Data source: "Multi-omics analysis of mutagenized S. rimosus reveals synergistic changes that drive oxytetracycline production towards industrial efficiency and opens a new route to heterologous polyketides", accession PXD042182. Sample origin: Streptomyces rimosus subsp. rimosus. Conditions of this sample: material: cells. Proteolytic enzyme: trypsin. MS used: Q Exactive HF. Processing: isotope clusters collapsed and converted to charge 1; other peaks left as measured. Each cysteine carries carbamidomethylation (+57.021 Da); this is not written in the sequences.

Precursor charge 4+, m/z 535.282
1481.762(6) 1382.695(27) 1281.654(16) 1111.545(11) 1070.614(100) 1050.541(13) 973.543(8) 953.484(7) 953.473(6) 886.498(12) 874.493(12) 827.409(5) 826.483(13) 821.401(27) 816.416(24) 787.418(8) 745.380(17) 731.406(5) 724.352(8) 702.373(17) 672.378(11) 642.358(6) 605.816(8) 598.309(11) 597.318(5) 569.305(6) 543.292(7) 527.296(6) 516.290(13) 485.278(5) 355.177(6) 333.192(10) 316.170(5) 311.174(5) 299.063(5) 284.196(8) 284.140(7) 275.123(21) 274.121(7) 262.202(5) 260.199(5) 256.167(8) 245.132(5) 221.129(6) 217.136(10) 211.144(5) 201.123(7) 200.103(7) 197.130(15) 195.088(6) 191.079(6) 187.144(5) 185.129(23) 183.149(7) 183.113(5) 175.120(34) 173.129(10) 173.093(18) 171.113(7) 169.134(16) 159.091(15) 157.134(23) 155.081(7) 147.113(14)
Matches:
1) TAAGALATVTAVGTHAFASGHAR (prob. 0.99)
Modifications: none; Chemical formula: C92H148N30O29; Monoisotopic mass: 2137.1028 Da; Cleavages seen: 12 of 22; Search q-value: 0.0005; Source protein: Endonuclease YhcR (yhcR2, A0ABY3ZAI3); Measured neutral mass: 2137.099 Da; Specificity: one end was not made by the enzyme; Order not shown by the fragments: T1-A2, A3-L6, A7-T8, G13-T14, A18-A22
Annotated peaks:
- y1, 175.120
- y6, 598.309
- y7, 745.380
- y8, 816.416
- y9, 953.473
- y11, 1111.545
- y12^2, 605.816
- y13, 1281.654
- y14, 1382.695
- y15, 1481.762
- b2, 173.093
- b6, 485.278
- b2-H2O, 155.081
- internal AAG, 200.103
- internal ALA, 256.167